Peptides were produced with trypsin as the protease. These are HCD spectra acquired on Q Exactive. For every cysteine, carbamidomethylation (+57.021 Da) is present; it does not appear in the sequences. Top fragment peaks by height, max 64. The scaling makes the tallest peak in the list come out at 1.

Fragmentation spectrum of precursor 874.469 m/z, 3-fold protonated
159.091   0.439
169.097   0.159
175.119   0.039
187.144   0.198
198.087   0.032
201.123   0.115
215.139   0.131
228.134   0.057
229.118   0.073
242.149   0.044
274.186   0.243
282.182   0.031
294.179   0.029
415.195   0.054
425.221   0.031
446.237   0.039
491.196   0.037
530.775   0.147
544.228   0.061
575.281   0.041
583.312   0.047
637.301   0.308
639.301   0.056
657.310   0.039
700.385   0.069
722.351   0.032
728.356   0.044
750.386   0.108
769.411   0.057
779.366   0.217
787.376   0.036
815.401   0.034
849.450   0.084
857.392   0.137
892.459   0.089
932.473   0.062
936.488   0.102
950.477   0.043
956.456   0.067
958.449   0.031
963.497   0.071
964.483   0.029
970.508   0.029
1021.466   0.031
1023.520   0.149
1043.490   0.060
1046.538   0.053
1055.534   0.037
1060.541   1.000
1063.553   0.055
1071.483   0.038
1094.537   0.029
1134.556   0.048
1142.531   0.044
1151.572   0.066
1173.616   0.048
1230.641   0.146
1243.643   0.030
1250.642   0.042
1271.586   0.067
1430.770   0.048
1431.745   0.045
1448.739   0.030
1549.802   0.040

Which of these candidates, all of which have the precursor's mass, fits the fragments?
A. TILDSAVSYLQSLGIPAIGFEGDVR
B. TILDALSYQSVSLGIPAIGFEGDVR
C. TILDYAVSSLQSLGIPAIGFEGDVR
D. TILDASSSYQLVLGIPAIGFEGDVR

The answer is A. For the b and y ions, the match counts are 19 for A, 15 for B, 17 for C and 14 for D.

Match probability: 0.99
Assigned peaks:
| m/z | ion |
|---|---|
| 1060.541 | y10 |
| 274.186 | y2 |
| 779.366 | y7 |
| 187.144 | a2 |
| 169.097 | internal-PA |
| 530.775 | y10^2 |
| 1230.641 | y12 |
| 215.139 | b2 |
| 201.123 | internal-SL |
| 892.459 | y8 |
| 963.497 | y9 |
| 700.385 | b7 |
| 932.473 | b9-H2O |
| 769.411 | b8-H2O |
| 1063.553 | b10 |
| 1046.538 | y20^2 |
| 1173.616 | y11 |
| 1430.770 | y14 |
| 583.312 | b6-H2O |
| 1431.745 | b14-NH3 |
| 242.149 | internal-LQ |
| 950.477 | b9 |
| 575.281 | y5 |
| 446.237 | y4 |
| 175.119 | y1 |
| 722.351 | y6 |
| 282.182 | internal-IPA |
| 1448.739 | b14 |
Looks chimeric with: DIWPSTEEIAEVVQSSVLPDMFK, charge 3, m/z 874.10; its peaks: b2 229.118, y2 294.179, b3 415.195, y3 425.221, y5 637.301, y6 750.386, y7 849.450, y8 936.488, y9 1023.520, b10 1142.531, y10 1151.572, y11 1250.642